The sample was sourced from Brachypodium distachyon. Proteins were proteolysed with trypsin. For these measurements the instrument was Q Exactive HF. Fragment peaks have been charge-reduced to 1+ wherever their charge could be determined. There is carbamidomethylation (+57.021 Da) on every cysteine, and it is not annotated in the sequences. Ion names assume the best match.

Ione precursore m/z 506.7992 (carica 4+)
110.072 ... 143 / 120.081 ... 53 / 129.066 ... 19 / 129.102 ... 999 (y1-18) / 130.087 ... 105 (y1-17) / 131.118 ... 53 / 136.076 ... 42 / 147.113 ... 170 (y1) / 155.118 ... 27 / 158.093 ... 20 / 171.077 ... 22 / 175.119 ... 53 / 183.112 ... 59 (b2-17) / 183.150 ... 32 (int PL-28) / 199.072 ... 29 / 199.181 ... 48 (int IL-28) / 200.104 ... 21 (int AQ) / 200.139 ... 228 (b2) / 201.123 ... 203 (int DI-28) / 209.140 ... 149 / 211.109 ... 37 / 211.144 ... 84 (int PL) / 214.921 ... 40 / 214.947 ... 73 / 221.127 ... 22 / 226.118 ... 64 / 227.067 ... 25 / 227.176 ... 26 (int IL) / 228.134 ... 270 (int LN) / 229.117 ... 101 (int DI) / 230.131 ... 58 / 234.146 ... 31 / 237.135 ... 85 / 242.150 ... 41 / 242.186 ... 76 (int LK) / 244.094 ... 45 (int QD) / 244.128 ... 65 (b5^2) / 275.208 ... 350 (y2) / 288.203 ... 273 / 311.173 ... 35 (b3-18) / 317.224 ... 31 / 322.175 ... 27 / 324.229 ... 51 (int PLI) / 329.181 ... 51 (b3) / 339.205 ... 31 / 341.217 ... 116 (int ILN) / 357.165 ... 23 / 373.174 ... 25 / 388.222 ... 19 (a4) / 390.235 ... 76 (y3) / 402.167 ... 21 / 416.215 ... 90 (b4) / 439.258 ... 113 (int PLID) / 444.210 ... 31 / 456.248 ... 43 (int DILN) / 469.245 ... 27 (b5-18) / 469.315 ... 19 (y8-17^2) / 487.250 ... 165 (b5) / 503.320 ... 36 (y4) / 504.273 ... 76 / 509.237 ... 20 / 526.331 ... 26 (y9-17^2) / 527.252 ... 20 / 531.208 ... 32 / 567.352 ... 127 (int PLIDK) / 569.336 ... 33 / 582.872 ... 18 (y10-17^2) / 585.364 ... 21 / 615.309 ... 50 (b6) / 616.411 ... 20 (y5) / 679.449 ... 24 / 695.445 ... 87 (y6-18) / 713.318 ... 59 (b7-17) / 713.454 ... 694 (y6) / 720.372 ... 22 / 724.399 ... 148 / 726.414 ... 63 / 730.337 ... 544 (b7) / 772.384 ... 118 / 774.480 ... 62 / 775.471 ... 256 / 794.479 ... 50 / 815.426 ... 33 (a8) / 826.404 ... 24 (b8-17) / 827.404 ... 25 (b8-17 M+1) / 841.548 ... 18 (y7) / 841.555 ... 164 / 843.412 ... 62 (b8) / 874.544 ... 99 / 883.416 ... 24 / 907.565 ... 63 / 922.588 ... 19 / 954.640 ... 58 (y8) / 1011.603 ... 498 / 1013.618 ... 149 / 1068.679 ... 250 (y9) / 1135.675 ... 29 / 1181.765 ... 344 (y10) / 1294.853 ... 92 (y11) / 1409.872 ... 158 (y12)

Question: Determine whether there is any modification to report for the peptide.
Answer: No, none to report.

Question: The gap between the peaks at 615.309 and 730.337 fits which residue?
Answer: That is a gap of 115.028, so it matches aspartate (D) (residue mass 115.027).

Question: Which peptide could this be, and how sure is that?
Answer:
  AKESAQDILNLKPLIDKK	almost certain, 99%

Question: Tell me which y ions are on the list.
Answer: y1, y2, y3, y4, y5, y6, y7, y8, y9, y10, y11 and y12.

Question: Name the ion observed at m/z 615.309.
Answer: You are looking at b6 at m/z 615.309, which corresponds to the first 6 residues (AKESAQ), charge 1+.

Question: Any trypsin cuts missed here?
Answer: 2, on the C-terminal side of K2 and K17.